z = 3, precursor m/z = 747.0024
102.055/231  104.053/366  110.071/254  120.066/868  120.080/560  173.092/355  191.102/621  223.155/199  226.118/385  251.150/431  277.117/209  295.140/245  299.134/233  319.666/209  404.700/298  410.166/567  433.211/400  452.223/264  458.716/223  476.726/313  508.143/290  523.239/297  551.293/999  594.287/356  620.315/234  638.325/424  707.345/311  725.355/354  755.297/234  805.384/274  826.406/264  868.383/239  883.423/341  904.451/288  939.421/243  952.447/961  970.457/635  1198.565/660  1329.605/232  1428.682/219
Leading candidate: HLSNVSSTGSIDMVDS(ph)PQLAT (firm, 99%)
Calculated mass: 2237.9875 Da; Error: -1.0 ppm; Explained intensity: 74%; Bond coverage: 13 of 20; Taxon: Homo sapiens; Precursor neutral mass: 2237.985 Da; Specificity: one end was not made by the enzyme; Order not fixed by the main ion series: H1-L2, S3-N4, I11-D12, D15-L19
Fragment matches:
102.055/231(y1-H2O)  104.053/366(immonium M)  110.071/254(immonium H)  120.066/868(y1)  120.080/560(unassigned)  173.092/355(y2-H2O)  191.102/621(y2)  223.155/199(a2)  226.118/385(int(PQ))  251.150/431(b2)  277.117/209(unassigned)  295.140/245(unassigned)  299.134/233(unassigned)  319.666/209(b6++)  404.700/298(b8-H2O++)  410.166/567(unassigned)  433.211/400(b9-H2O++)  452.223/264(b4)  458.716/223(unassigned)  476.726/313(b10-H2O++)  508.143/290(int(DS(ph)PQ))  523.239/297(unassigned)  551.293/999(b5)  594.287/356(unassigned)  620.315/234(b6-H2O)  638.325/424(b6)  707.345/311(b7-H2O)  725.355/354(b7)  755.297/234(unassigned)  805.384/274(unassigned)  826.406/264(b8)  868.383/239(unassigned)  883.423/341(b9)  904.451/288(unassigned)  939.421/243(unassigned)  952.447/961(b10-H2O)  970.457/635(b10)  1198.565/660(b12)  1329.605/232(b13)  1428.682/219(b14)

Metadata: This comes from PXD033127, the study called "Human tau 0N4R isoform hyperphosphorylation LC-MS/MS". The biological source of the sample is Homo sapiens. Sample conditions: material: recombinant tau 0N4R protein; genotype: wild type tau; treatment: PKA then SAPK4 phosphorylation. Proteins were proteolysed with trypsin. Mass spectrometer: Q Exactive.